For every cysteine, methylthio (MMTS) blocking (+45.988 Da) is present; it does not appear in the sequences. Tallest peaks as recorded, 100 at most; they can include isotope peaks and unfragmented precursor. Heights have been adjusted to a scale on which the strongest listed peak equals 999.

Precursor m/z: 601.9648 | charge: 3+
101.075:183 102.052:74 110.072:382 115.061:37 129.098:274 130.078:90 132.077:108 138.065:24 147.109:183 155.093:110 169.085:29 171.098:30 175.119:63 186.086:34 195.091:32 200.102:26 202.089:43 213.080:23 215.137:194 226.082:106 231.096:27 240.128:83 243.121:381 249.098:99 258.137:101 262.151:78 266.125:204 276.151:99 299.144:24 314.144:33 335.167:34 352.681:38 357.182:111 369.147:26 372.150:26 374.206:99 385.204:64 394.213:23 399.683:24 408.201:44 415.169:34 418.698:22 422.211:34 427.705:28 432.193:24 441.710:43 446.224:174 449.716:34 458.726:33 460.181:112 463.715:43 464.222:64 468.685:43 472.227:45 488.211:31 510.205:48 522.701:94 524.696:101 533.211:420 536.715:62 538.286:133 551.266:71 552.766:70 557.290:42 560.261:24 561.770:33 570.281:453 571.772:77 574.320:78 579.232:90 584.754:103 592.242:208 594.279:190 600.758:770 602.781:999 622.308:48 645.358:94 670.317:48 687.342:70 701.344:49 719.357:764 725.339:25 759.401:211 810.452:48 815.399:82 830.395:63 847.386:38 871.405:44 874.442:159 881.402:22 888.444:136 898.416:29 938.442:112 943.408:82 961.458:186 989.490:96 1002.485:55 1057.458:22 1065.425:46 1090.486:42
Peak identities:
- y2, 276.151
- b6-H2O++, 335.167
- b7++, 408.201
- b8-H2O++, 449.716
- b8++, 458.726
- y5-NH3, 557.290
- y5, 574.320
- y6, 645.358
- b6-NH3, 670.317
- b6, 687.342
- y13-H2O++, 701.344
- y7, 759.401
- b7, 815.399
- y8-NH3, 871.405
- y8, 888.444
- y9, 989.490
Suggested sequence: KQQTSNQTENAQAVEK
Probability: 0.90
Mods: none | Formula: C72H122N24O30 | Precursor mass error: -1.8 ppm | Matched intensity: 11% | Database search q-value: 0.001 | Protein: DBIRD complex subunit ZNF326 (ZNF326, Q5ZJ02) | Position in protein: 417-432 | Organism: Gallus gallus | Precursor neutral mass: 1802.873 Da | Order not fixed by the main ion series: K1-N6, Q12-V14, E15-K16

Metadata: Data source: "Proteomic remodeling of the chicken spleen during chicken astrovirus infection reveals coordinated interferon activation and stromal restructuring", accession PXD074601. Sample species: Gallus gallus. The sample: strain: specific-pathogen-free White Leghorn; material: spleen; time: 4 days post-infection. The protease used was trypsin. Analysis was carried out on Q Exactive.